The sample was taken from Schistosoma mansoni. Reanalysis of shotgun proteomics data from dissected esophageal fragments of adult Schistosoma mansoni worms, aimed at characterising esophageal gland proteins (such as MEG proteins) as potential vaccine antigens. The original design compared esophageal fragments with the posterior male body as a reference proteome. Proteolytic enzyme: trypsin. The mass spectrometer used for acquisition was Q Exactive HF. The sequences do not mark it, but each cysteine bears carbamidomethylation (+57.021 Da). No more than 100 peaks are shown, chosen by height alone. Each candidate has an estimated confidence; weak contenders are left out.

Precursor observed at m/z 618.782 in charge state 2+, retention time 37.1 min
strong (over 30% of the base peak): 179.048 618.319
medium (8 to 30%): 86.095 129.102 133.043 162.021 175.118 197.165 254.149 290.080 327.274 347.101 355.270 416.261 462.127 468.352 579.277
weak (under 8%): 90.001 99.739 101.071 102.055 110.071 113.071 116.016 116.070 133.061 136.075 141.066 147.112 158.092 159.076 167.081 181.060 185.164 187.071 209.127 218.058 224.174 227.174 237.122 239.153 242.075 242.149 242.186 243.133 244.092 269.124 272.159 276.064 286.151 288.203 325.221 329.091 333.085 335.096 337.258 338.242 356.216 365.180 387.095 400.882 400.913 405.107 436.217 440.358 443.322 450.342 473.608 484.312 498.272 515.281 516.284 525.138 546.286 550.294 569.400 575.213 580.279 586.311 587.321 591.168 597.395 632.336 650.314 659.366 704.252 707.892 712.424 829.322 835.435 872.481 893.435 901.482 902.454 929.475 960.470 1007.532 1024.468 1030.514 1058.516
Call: KIIIEDCGEC (firm)
Chemical formula: C50H85N13O19S2; Cleavages seen: 7 of 9; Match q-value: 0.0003; Protein's organism: Schistosoma mansoni; Measured neutral mass: 1235.549 Da; Stretches of unproven order: K1-I2, C7-G8
Peaks accounted for:
* 86.095 = L/I immonium
* 102.055 = E immonium
* 133.043 = C(cam) immonium
* 179.048 = y1
* 224.174 = b2-H2O
* 242.186 = b2
* 290.080 = y2-H2O
* 327.274 = a3
* 333.085 = int DCG
* 337.258 = b3-H2O
* 338.242 = b3-NH3
* 347.101 = y3-H2O
* 355.270 = b3
* 356.216 = int IIE
* 387.095 = int EDC-H2O
* 405.107 = int EDC
* 440.358 = a4
* 450.342 = b4-H2O
* 462.127 = int EDCG
* 468.352 = b4
* 525.138 = y4
* 569.400 = a5
* 597.395 = b5
* 712.424 = b6
* 901.482 = a8
* 929.475 = b8
* 1058.516 = b9